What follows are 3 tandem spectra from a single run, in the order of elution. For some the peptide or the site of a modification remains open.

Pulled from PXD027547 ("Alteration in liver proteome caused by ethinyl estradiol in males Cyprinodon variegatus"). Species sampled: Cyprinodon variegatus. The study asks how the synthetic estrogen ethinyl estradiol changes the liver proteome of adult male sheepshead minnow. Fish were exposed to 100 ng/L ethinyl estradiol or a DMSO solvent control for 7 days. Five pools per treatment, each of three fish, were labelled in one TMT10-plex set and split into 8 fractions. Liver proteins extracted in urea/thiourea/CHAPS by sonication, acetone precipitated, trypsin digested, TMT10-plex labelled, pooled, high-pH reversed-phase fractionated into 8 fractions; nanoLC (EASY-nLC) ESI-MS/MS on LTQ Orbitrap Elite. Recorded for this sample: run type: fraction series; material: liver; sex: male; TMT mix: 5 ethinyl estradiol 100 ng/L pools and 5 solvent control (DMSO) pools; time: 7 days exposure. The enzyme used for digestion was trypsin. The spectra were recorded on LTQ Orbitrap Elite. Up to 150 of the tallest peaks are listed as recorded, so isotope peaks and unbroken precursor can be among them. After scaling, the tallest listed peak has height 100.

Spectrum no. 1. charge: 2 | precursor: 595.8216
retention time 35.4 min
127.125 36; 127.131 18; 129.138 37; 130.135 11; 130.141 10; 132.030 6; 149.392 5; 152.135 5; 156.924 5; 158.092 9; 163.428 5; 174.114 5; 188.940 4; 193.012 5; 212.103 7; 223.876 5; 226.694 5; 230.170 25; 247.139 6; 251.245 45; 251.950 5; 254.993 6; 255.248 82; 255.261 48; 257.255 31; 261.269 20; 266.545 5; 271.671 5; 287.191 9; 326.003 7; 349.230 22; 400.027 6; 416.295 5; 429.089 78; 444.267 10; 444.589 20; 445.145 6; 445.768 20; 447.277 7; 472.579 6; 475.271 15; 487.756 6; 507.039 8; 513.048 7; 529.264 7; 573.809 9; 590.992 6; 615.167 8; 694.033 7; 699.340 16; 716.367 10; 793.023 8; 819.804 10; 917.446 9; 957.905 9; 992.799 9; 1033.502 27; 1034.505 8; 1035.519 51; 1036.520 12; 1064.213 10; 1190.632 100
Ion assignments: 716.37 -> y(8)+, 287.19 -> b(1)+ +(+229.16)-G, 475.27 -> b(3)+ +ST, 917.45 -> b(9)+, 158.09 -> y(1)-NH3+, 699.34 -> y(8)-NH3+, 447.28 -> a(3)+, 1190.63 -> precursor+, 230.17 -> intact tag, 127.13 -> reporter ion, 127.13 -> reporter ion, 129.14 -> reporter ion, 130.14 -> reporter ion, 130.14 -> reporter ion
ID: (+229.16)-GSTPGGSSGVR [0.55]
Measured neutral mass: 1189.629 Da

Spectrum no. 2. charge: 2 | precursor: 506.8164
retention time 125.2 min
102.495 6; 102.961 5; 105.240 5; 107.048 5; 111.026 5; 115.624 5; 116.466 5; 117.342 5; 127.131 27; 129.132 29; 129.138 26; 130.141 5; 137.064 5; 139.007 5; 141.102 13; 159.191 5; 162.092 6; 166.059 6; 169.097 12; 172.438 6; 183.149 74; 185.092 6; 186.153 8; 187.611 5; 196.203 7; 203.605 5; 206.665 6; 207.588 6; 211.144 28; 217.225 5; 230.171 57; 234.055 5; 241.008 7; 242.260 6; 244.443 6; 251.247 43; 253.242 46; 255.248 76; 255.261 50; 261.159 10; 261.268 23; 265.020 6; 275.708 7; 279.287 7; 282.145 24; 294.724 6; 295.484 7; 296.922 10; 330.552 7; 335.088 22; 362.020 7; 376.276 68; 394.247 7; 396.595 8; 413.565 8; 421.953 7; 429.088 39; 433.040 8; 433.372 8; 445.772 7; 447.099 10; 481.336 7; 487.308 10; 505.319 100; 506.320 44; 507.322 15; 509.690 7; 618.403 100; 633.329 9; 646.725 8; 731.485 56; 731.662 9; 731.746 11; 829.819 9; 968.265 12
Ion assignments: 376.28 -> y(1)+ +K(+229.16), 618.40 -> y(3)+ +LE, 731.49 -> y(4)+ +L, 185.09 -> b(2)+ +(+42.01)-AA, 282.15 -> b(3)+ +P, 487.31 -> y(2)-H2O+, 230.17 -> intact tag, 127.13 -> reporter ion, 129.13 -> reporter ion, 129.14 -> reporter ion, 130.14 -> reporter ion
ID: (+42.01)-AAPLLEK(+229.16) [0.35]
Measured neutral mass: 1011.618 Da

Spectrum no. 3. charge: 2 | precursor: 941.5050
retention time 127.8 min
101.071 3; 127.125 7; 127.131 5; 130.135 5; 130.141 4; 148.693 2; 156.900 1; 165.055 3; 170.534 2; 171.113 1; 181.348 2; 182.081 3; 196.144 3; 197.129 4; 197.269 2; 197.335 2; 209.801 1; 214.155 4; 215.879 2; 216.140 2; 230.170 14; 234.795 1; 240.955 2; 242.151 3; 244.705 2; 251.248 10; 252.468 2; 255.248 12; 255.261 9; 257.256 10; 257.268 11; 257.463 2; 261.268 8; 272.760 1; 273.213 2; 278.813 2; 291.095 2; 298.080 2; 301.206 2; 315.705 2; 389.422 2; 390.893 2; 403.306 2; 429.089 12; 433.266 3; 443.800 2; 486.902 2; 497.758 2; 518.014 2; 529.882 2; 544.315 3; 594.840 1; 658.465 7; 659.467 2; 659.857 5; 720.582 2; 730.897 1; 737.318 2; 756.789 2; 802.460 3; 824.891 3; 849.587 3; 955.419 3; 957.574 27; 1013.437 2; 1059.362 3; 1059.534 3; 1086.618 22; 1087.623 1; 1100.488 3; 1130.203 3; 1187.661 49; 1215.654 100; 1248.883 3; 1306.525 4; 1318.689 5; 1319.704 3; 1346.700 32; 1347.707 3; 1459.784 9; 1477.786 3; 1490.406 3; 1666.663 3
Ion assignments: nothing assigned
ID: no peptide assigned
Measured neutral mass: 1880.995 Da